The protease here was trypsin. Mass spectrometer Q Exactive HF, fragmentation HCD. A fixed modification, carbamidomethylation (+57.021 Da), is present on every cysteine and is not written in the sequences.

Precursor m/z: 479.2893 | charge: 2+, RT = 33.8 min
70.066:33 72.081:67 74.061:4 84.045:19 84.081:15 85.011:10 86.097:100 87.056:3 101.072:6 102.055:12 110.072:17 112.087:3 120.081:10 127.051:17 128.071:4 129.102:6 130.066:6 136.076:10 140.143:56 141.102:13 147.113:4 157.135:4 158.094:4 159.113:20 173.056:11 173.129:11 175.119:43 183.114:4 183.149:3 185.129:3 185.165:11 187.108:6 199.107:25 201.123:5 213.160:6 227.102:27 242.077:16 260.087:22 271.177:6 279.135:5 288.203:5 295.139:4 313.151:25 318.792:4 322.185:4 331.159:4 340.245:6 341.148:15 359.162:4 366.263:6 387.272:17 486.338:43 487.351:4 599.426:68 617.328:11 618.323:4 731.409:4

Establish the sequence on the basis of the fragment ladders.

The precursor at m/z 479.2893, charge 2+, has a neutral mass of 956.564 Da.

y series | from C-terminus | start H2O + H+ (19.018):
y1 175.119: +156.101 = R
y2 288.203: +113.084 = L/I
y3 387.272: +99.069 = V
y4 486.338: +99.066 = V
y5 599.426: +113.088 = L/I
Gap between the last y ion and the whole peptide (MH+): 358.15 = an unread stretch

Here is the b series, read from the N-terminus and starting from a proton (1.007):
b2 173.056: +172.049 = tentatively D + G, order unknown
b3 260.087: +87.031 = S

Across the two ladders, b 260.087 to the complement of y 599.426: 99.07 = V

These singly charged ions give only part of the sequence: <gap 172.049>SVLVVLR. L = Leu or Ile.

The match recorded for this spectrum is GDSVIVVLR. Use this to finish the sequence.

172.049 = GD (calculated 172.048)
The whole peptide comes to 956.565 Da, against 956.564 measured.

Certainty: high, 99%
Assigned peaks: 175.119 y1 +R, 288.203 y2 +L, 387.272 y3 +V, 486.338 y4 +V, 599.426 y5 +I, 173.056 b2 +GD, 260.087 b3 +S, 158.094 y1-NH3, 271.177 y2-NH3, 242.077 b3-H2O, 341.148 b4-H2O, 159.113 internal SV-CO, 185.165 internal VI-CO, 187.108 internal SV, 213.160 internal VI, 72.081 V immonium, 86.097 L/I immonium, 112.087 R-NH3 immonium